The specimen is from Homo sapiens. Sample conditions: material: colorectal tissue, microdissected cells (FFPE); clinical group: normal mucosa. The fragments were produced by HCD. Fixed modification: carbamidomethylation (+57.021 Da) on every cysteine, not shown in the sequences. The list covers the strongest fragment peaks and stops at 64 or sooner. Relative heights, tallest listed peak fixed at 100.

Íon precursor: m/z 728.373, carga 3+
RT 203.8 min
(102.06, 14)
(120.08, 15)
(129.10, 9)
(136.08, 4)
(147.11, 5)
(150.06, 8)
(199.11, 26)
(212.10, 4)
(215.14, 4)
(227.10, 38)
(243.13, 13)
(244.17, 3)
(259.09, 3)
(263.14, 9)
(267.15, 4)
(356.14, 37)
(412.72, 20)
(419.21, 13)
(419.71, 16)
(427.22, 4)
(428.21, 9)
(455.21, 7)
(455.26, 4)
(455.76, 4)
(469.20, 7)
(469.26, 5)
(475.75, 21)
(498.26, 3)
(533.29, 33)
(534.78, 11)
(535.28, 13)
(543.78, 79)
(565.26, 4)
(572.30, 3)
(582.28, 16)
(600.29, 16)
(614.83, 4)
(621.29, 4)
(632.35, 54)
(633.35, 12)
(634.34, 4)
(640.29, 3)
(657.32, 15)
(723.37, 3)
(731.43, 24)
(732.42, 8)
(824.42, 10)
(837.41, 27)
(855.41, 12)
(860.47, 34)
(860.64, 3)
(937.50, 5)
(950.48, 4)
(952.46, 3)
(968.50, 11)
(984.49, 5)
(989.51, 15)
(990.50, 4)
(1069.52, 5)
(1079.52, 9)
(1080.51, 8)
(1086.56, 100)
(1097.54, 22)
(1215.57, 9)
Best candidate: NPSTSLGPTLEPEEVVNRLM
P(correct): 0.98
Also possible: none
Mods: none
Theoretical neutral mass: 2182.0940 Da
Explained intensity: 77%
From protein: Estradiol 17-beta-dehydrogenase 11 (HSD17B11, Q8NBQ5)
Protein positions: 228-247
Taxon: Homo sapiens
Precursor neutral mass: 2182.097 Da
Fragment ions:
* 150.06 = y_1
* 263.14 = y_2
* 533.29 = y_4
* 267.15 = y_4++
* 632.35 = y_5
* 731.43 = y_6
* 860.47 = y_7
* 989.51 = y_8
* 1086.56 = y_9
* 543.78 = y_9++
* 212.10 = b_2
* 600.29 = b_6
* 657.32 = b_7
* 855.41 = b_9
* 968.50 = b_10
* 1097.54 = b_11
* 1069.52 = y_9-NH3
* 534.78 = y_9-H2O++
* 535.28 = y_9-NH3++
* 469.20 = b_5-H2O
* 582.28 = b_6-H2O
* 640.29 = b_7-NH3
* 837.41 = b_9-H2O
* 950.48 = b_10-H2O
* 1079.52 = b_11-H2O
* 1080.51 = b_11-NH3
* 952.46 = b_18-NH3++
* 572.30 = a_6
* 199.11 = PT internal
* 215.14 = TL internal
* 227.10 = EP internal
* 243.13 = LE internal
* 259.09 = EE internal
* 356.14 = EPE internal
* 455.21 = PEEV internal
* 102.06 = E immonium